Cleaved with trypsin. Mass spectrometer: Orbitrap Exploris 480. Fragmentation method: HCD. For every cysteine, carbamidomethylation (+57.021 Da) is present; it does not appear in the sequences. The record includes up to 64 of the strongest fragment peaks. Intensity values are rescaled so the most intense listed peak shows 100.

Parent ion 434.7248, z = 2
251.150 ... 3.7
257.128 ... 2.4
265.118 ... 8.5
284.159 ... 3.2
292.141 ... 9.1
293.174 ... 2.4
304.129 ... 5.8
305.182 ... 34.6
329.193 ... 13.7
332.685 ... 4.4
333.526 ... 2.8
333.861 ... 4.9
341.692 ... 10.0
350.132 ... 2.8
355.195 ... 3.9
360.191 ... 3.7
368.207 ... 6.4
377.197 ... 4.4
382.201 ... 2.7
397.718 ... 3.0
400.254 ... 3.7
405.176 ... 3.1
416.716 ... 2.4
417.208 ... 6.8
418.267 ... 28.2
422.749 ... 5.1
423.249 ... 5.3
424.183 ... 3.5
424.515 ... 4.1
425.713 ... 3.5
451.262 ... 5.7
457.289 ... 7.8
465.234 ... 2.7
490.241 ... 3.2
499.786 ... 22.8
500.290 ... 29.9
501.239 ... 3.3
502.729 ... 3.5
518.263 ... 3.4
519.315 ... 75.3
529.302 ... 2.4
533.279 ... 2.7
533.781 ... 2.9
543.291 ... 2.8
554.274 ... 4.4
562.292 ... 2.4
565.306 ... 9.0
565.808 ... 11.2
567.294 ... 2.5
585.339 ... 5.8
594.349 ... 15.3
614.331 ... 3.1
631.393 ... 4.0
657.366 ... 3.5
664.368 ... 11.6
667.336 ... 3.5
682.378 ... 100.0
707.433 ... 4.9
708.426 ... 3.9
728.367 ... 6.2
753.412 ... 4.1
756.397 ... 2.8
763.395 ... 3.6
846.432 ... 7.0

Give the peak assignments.
305.18 y3 | 418.27 y4 | 519.32 y5 | 682.38 y6 | 341.69 y6^2+ | 753.41 y7 | 350.13 b3 | 400.25 y4-H2O | 664.37 y6-H2O | 332.69 y6-H2O^2+ | 368.21 y7-H2O^2+ | 265.12 int(YT) | 465.23 int(YTLS)

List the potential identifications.
DAYTLSAK (prob. 99%)

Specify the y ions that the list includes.
y3, y4, y5, y6 and y7.